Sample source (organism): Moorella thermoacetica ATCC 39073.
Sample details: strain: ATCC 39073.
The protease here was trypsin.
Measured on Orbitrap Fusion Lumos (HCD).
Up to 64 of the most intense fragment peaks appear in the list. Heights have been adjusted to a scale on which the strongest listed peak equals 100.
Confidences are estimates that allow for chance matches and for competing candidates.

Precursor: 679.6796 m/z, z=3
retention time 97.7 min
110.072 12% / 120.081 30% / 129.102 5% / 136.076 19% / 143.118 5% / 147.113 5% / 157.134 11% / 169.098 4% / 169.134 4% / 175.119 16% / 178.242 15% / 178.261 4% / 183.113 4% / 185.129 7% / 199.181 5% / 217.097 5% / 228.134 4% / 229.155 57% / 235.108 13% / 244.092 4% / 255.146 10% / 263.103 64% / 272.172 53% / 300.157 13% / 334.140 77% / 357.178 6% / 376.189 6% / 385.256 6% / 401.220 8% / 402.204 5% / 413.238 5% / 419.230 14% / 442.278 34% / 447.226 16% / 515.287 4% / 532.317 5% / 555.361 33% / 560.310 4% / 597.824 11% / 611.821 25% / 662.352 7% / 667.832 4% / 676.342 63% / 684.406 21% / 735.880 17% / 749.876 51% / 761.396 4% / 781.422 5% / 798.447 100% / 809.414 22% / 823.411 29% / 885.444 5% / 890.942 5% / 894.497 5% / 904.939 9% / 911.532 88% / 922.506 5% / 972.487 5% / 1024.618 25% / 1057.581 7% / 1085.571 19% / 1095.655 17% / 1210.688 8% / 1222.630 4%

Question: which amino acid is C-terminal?
Leucine or isoleucine, i.e. L/I.

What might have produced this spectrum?
FQENRPISIHEFFYPL, probability 99%

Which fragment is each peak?
y2 229.155 | b8 972.487 | b9 1085.571 | b10 1222.630 | b10^2 611.821 | b11^2 676.342 | b12^2 749.876 | b13^2 823.411 | b14^2 904.939 | b11-NH3^2 667.832 | a9 1057.581 | H immonium 110.072 | F immonium 120.081 | Y immonium 136.076

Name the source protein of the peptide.
Tyrosine--tRNA ligase (tyrS, Q2RHS8), residues 171 to 186 (other genes whose proteins hold it: 1).

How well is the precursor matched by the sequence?
The theoretical value, m/z 679.6791, yields a relative error of +0.7 ppm.

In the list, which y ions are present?
y2.